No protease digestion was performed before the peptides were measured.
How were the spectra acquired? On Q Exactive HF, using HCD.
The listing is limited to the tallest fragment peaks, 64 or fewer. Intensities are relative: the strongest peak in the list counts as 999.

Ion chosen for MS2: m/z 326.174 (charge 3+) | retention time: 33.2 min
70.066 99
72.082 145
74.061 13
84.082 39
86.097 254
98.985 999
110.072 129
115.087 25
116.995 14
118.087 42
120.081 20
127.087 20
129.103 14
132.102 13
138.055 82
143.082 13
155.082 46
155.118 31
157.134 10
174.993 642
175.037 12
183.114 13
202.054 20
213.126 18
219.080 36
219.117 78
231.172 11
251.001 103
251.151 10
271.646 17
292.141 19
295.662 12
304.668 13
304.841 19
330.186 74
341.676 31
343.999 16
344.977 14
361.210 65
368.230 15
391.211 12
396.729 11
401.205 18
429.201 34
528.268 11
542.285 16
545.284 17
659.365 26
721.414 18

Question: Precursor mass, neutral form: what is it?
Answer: Evaluating 3 × (m/z − 1.00728) gives 975.500 Da.

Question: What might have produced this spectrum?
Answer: AM(ox)VPGHHIV (very high)

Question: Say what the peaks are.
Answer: y1 at 118.087, y2 at 231.172, y3 at 368.230, y6 at 659.365, y6^2+ at 330.186, b2 at 219.080, b2-CH4SO at 155.082, b6-CH4SO at 545.284, prec-CH4SO^3+ at 304.841, PGH internal at 292.141, VPGH internal at 391.211, PGHH internal at 429.201, PGHHI internal at 542.285, Imm-P at 70.066, Imm-V at 72.082, Imm-L/I at 86.097, Imm-H at 110.072

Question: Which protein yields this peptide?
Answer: N-alpha-acetyltransferase 38, NatC auxiliary subunit (NAA38, Q9BRA0), residues 102 to 110.

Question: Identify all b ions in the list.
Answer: b2.